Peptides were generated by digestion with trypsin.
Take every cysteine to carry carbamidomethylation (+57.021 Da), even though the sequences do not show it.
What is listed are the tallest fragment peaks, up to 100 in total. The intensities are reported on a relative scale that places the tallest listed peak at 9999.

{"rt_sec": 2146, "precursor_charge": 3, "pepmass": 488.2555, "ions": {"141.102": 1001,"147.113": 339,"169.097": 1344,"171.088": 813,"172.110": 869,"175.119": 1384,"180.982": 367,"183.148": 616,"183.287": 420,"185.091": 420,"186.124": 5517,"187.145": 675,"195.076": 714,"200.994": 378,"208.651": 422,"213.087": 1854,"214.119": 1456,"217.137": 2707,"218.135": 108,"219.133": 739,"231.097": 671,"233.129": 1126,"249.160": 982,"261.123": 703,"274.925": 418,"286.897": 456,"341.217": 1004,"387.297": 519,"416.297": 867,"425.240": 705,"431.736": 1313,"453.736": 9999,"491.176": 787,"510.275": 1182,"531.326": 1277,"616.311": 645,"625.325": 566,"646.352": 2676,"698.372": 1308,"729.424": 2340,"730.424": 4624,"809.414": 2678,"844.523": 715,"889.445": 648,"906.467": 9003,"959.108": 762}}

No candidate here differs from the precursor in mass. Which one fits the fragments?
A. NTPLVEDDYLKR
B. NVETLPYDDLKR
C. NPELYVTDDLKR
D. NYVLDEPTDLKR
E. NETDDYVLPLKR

NVETLPYDDLKR, listed as B.

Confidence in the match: near certain, 99%
Annotated peaks: y(1)+ = 175.119, a(2)+ = 186.124, y(3)++ = 208.651, ET-H2O internal = 213.087, b(2)+ = 214.119, ET internal = 231.097, PY-CO internal = 233.129, PY internal = 261.123, y(3)+ = 416.297, y(7)++ = 453.736, PYDD internal = 491.176, y(8)++ = 510.275, y(4)+ = 531.326, y(10)-H2O++ = 616.311, y(10)++ = 625.325, y(5)+ = 646.352, y(6)+ = 809.414, y(7)-NH3+ = 889.445, y(7)+ = 906.467